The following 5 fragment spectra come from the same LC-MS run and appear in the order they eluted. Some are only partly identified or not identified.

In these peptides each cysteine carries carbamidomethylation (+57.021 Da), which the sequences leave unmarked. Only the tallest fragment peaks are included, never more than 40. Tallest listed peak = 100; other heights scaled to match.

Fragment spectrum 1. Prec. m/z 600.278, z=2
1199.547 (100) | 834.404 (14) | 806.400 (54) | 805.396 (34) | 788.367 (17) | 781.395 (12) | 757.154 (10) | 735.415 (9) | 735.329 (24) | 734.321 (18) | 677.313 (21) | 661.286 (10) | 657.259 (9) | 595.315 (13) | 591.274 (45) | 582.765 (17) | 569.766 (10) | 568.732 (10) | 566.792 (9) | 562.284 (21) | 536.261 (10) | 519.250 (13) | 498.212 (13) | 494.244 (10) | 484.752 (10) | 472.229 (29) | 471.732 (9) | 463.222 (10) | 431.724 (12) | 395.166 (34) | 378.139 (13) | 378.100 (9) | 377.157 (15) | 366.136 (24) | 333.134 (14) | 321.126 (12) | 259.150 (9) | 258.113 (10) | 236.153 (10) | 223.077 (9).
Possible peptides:
#1 EQHPDMSVTR: unlikely, 25%
Peak labels:
* 805.396 = y7
* 471.732 = y8 2+
* 258.113 = b2
* 395.166 = b3
* 788.367 = y7-NH3
* 463.222 = y8-NH3 2+
* 377.157 = b3-H2O
* 378.139 = b3-NH3
* 591.274 = prec-H2O 2+
* 1199.547 = prec

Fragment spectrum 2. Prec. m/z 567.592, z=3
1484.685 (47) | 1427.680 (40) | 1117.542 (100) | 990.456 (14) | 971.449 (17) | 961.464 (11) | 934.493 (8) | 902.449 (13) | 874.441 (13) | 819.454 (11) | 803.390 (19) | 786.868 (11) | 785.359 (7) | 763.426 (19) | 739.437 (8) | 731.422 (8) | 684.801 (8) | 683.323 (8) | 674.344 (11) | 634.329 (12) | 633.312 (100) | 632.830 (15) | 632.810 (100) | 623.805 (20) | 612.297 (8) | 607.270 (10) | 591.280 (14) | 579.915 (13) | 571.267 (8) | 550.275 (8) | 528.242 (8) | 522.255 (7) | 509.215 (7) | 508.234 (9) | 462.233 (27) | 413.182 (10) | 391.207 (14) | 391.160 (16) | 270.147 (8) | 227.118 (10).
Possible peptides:
#1 ESGYFSRPWEWEK: probable, 90%
Residues whose order the peaks leave open: E1-S2, S6-W9, W11-K13
Peak labels:
* 462.233 = y3
* 591.280 = y4
* 1117.542 = y8
* 632.810 = y9 2+
* 1427.680 = y10
* 1484.685 = y11
* 550.275 = y8-H2O 2+
* 623.805 = y9-H2O 2+
* 391.207 = int FSR
* 413.182 = int PWE
* 633.312 = y9 2+ M+1

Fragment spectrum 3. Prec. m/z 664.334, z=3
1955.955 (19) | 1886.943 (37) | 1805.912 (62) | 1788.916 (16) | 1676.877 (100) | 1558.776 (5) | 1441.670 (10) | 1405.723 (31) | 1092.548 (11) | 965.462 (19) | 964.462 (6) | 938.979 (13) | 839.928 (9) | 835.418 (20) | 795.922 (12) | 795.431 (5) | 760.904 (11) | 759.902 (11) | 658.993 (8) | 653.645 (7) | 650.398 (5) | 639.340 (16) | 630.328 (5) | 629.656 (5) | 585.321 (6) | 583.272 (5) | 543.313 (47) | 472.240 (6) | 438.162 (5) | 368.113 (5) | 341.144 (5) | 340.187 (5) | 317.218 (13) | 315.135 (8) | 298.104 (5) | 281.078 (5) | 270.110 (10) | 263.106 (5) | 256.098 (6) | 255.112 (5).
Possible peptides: no reliable match

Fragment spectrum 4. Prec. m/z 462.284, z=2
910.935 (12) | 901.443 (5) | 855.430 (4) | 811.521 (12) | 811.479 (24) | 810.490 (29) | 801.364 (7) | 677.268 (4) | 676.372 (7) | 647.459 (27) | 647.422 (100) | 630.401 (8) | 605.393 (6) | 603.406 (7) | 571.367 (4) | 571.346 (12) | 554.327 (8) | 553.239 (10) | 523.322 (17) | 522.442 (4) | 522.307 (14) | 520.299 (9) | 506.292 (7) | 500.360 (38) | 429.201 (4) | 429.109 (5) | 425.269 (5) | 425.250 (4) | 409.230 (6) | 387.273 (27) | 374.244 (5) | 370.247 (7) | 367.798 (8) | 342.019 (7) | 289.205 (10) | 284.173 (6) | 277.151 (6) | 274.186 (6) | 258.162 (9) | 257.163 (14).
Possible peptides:
#1 IYFLLVR: probable, 90%
Residues whose order the peaks leave open: V6-R7
Peak labels:
* 274.186 = y2
* 387.273 = y3
* 500.360 = y4
* 647.422 = y5
* 810.490 = y6
* 277.151 = b2
* 257.163 = y2-NH3
* 370.247 = y3-NH3
* 630.401 = y5-NH3
* 374.244 = int FLL

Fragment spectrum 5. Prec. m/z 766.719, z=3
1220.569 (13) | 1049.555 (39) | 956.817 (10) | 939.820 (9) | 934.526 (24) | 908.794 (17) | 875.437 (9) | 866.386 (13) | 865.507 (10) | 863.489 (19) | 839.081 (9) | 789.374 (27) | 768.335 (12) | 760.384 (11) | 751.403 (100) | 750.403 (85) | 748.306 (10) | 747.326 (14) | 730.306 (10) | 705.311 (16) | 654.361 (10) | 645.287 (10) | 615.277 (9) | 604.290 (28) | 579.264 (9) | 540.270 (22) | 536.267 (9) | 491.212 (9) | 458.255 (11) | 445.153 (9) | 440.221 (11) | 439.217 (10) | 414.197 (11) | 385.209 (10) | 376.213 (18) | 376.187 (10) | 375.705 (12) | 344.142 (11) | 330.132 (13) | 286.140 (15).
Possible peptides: unassigned

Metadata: The sample was digested using trypsin. Mass spectrometer used: timsTOF Pro.